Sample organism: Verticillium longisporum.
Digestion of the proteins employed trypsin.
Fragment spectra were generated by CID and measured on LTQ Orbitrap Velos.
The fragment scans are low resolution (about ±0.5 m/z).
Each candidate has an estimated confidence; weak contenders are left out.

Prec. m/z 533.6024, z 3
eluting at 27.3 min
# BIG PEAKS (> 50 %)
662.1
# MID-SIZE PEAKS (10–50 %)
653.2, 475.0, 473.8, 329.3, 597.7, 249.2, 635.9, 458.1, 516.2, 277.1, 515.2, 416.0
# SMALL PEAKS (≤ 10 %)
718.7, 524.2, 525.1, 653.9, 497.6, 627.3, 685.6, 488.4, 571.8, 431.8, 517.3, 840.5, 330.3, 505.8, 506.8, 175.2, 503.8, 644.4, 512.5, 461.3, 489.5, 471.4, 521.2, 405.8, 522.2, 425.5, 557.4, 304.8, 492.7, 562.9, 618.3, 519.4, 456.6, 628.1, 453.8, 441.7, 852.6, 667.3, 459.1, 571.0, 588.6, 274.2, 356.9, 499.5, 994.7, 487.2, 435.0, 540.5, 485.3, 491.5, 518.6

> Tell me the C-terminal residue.
That is arginine (R).

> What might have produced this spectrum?
YLENGHVTNLEPGR, 99%

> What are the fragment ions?
175.2 → y1
329.3 → y3
597.7 → y11++
662.1 → y12++
718.7 → y13++
277.1 → b2
515.2 → b9++
635.9 → b11++
249.2 → a2
458.1 → y4 or b8++
653.2 → y12-H2O++ or y12-NH3++

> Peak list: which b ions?
b2, b9 and b11.